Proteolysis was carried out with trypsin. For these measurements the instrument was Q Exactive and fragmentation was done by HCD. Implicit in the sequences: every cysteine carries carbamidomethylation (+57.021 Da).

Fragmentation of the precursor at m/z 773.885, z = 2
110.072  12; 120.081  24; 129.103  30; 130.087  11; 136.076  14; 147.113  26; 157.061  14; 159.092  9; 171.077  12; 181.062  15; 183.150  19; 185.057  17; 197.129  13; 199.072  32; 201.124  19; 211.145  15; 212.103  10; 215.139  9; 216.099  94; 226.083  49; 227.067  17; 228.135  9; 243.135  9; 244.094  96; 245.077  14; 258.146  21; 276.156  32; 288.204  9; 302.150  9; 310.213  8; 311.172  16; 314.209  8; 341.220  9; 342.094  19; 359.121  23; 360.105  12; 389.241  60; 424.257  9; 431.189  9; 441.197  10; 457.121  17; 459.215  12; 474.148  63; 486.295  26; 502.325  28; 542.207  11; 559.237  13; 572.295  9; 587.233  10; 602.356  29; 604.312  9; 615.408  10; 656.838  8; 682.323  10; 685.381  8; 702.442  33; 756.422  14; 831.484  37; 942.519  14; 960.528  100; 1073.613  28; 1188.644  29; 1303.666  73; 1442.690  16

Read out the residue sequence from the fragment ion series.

Taking the precursor at m/z 773.885 with its charge of 2+, we get a neutral mass of 1545.755 Da.

Starting from water plus a proton (19.018), the y series reads from the C-terminus:
y1 147.113: +128.095 = K
y2 276.156: +129.043 = E
y3 389.241: +113.085 = L/I
y4 502.325: +113.084 = L/I
y5 615.408: +113.083 = L/I
y6 702.442: +87.034 = S
y7 831.484: +129.042 = E
y8 960.528: +129.044 = E
y9 1073.613: +113.085 = L/I
y10 1188.644: +115.031 = D
y11 1303.666: +115.022 = D
Remaining mass between the last y ion and MH+: 243.10 = tentatively D + Q, or E + N, or G + W, order unknown

b ladder as read from the N-terminus, with a proton (1.007) as the base:
b2 244.094: +243.087 = tentatively D + Q, or E + N, or G + W, order unknown
b3 359.121: +115.027 = D
b4 474.148: +115.027 = D
b5 587.233: +113.085 = L/I

These singly charged ions give only part of the sequence: {243.087}DDLEESLLLEK. Any L could be I.

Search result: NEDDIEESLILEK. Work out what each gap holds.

The gap of 243.087 is NE, calculated 243.086.
Calculated mass 1545.741 Da; observed 1545.755 Da.

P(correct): 0.99
Identified fragments:
* 129.103 = y1-H2O
* 130.087 = y1-NH3
* 147.113 = y1
* 201.124 = int. SL
* 215.139 = int. IE-CO
* 216.099 = a2
* 226.083 = b2-H2O
* 227.067 = b2-NH3
* 243.135 = int. IE
* 244.094 = b2
* 245.077 = int. ED
* 258.146 = y2-H2O
* 276.156 = y2
* 314.209 = int. SLI
* 342.094 = b3-NH3
* 359.121 = b3
* 360.105 = int. EDD
* 389.241 = y3
* 457.121 = b4-NH3
* 474.148 = b4
* 502.325 = y4
* 559.237 = a5
* 587.233 = b5
* 615.408 = y5
* 702.442 = y6
* 831.484 = y7
* 942.519 = y8-H2O
* 960.528 = y8
* 1073.613 = y9
* 1188.644 = y10
* 1303.666 = y11